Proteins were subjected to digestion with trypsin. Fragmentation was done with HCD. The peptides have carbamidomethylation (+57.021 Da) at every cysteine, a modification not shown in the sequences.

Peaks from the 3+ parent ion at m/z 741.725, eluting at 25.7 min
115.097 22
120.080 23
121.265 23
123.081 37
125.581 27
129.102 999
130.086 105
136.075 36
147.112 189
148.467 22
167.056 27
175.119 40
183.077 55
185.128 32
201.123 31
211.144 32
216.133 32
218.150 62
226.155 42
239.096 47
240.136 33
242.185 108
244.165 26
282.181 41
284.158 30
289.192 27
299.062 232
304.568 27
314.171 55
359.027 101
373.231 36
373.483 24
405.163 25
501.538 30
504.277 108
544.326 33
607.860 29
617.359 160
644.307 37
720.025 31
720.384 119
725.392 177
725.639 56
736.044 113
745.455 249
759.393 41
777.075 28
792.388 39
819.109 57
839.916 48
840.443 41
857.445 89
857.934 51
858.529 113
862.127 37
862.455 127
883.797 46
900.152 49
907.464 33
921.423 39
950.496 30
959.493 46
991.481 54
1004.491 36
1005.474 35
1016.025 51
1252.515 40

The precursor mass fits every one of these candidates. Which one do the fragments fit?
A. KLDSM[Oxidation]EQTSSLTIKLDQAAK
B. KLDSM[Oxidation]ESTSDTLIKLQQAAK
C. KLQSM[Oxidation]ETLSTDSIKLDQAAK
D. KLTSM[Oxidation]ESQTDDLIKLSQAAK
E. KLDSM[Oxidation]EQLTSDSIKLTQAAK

D (KLTSM[Oxidation]ESQTDDLIKLSQAAK).

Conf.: 0.99
Fragment annotation:
y_1+: 147.112
y_2+: 218.150
y_3+: 289.192
y_5+: 504.277
y_6+: 617.359
y_7+: 745.455
y_7++: 373.231
y_8+: 858.529
y_18++: 991.481
b_2+: 242.185
b_8+: 921.423
b_11+: 1252.515
y_1-H2O+: 129.102
y_1-NH3+: 130.086
y_2-NH3+: 201.123
b_9-H2O+: 1004.491
b_9-NH3+: 1005.474
b_17-NH3++: 959.493
prec-CH4SO+++: 720.384
prec-NH3+++: 736.044